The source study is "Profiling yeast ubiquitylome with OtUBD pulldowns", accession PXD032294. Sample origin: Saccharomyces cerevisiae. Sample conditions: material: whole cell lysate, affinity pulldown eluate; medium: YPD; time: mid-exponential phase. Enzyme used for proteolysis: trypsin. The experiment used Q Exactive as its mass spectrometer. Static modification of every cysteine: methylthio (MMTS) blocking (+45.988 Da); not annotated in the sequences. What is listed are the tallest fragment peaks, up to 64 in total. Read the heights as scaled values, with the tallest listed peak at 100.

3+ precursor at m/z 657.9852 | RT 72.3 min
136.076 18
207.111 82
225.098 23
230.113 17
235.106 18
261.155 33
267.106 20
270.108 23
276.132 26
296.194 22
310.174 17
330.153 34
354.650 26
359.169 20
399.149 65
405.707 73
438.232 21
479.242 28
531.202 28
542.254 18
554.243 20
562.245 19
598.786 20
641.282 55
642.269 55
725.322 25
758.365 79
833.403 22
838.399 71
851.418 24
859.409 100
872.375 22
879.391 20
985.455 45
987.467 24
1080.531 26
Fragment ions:
261.16,y2
562.25,y5
330.15,y6^2
758.37,y7
859.41,y8
987.47,y9
267.11,b2
725.32,b6
838.40,b7
985.46,b8
641.28,y6-H2O
642.27,y6-NH3
354.65,b6-NH3^2
598.79,b10-H2O^2
230.11,int(QT)
270.11,int(PGD)
276.13,int(FQ)
399.15,int(PGDE)
Peptide matches:
  HEKDTNIFQTVPGDENK [confident, 99%]
Modifications: none
Explained intensity: 59%
Protein's organism: Saccharomyces cerevisiae
Measured neutral mass: 1970.934 Da